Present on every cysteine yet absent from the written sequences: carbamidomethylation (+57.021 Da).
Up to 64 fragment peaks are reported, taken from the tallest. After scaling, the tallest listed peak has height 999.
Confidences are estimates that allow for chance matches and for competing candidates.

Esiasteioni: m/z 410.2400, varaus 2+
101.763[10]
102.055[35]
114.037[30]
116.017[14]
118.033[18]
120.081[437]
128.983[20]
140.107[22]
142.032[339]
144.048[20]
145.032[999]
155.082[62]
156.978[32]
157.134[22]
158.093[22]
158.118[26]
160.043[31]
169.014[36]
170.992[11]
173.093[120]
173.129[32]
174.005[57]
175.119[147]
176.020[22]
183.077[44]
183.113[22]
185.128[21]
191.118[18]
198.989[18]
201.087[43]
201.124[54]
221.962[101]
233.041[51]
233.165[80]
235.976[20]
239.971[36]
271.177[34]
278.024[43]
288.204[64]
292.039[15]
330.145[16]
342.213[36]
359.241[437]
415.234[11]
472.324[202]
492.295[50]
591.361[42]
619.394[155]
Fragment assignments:
102.055,a1
120.081,imm(F)
157.134,internal IA-CO
158.093,y1-NH3
173.093,a2
175.119,y1
183.077,b2-H2O
185.128,internal IA
201.087,b2
271.177,y2-NH3
288.204,y2
330.145,b3-H2O
342.213,y3-NH3
359.241,y3
472.324,y4
619.394,y5
Likeliest peptide: EAFIALR (high)
Molecular formula: C38H62N10O10
Calculated monoisotopic mass: 818.4650 Da
Explained intensity: 44%
Backbone bonds with an ion: 5 of 6
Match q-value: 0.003

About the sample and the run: The digest was prepared with trypsin. Data acquired on Orbitrap Fusion. The software merged each recognised isotope cluster into one peak at charge 1.